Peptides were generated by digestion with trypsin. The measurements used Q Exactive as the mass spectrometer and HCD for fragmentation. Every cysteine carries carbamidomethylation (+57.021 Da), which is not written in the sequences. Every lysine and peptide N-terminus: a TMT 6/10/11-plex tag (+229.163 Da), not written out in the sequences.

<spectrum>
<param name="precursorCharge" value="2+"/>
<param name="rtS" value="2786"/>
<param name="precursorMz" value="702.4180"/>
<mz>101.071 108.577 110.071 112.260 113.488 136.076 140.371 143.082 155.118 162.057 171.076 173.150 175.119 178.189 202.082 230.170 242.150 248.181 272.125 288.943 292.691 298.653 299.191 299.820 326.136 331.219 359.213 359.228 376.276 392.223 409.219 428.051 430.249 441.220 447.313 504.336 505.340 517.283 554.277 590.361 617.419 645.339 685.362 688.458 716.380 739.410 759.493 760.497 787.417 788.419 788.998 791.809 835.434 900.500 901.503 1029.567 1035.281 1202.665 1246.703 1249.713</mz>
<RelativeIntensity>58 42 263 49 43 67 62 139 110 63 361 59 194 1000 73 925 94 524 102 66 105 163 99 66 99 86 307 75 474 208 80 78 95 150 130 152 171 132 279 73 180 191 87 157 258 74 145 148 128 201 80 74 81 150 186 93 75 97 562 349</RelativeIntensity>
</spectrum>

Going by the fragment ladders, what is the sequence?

Charge 2+ and m/z 702.4180 put the neutral mass of the precursor at 1402.821 Da.

y-ion series, C-terminus onward, starting at 19.018 (water plus a proton):
y1 376.276: +357.258 = K(+229.16)
y2 504.336: +128.060 = Q
y3 617.419: +113.083 = L/I
y4 688.458: +71.039 = A
y5 759.493: +71.035 = A
Beyond the last y ion, up to the whole peptide (MH+): 644.34 = a stretch that the mass alone does not identify

Stepping through the b ions from the N-terminus, beginning from a proton (1.007):
b1 359.213: +358.206 = E with the terminal +229.16
b2 430.249: +71.036 = A
b3 517.283: +87.034 = S
b4 645.339: +128.056 = Q
b5 716.380: +71.041 = A
b6 787.417: +71.037 = A
b7 900.500: +113.083 = L/I
MH+ - H2O - last b ion: 485.32 = tentatively K(+229.16) + Q, order unknown

The peptide comes out as EASQAALQK, calculated mass 1402.819 Da. The masses do not tell L from I, so that choice is not read from the ladders.

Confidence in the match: very high, 99%
Identified fragments:
* 101.071 = imm. Q
* 230.170 = whole tag
* 331.219 = a1+
* 359.213 = b1+
* 376.276 = y1+
* 430.249 = b2+
* 504.336 = y2+
* 517.283 = b3+
* 617.419 = y3+
* 645.339 = b4+
* 688.458 = y4+
* 716.380 = b5+
* 759.493 = y5+
* 787.417 = b6+
* 900.500 = b7+